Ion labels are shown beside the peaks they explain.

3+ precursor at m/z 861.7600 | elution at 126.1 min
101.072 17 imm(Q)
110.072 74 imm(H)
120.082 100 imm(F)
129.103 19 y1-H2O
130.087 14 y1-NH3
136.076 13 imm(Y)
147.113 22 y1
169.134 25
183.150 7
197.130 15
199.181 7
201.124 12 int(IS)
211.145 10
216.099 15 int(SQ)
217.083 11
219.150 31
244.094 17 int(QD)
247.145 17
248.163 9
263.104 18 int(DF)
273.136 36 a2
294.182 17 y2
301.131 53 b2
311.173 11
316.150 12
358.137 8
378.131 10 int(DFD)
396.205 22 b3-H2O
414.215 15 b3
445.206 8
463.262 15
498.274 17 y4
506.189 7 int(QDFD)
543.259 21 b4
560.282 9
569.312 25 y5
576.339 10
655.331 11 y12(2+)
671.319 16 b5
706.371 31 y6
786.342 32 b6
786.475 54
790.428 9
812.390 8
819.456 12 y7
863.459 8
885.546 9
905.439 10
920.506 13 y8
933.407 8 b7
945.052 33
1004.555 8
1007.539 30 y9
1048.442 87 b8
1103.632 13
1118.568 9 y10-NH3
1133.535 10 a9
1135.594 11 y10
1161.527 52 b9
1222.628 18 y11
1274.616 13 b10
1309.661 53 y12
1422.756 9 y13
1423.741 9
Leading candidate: HYLEQDFDLISSQSTLHAGFFK - high
Molecular formula: C119H171N29O36
Calculated monoisotopic mass: 2582.2442 Da
Species: Candida albicans
Observed mass: 2582.258 Da
Stretches of unproven order: H1-Y2, G19-F20

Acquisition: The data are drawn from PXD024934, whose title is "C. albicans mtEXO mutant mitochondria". Derived from Candida albicans. Conditions of this sample: material: isolated mitochondria; extract: FASP trypsin digest. The protein sample was treated with trypsin for digestion. Recorded with HCD fragmentation (instrument: LTQ Orbitrap Elite).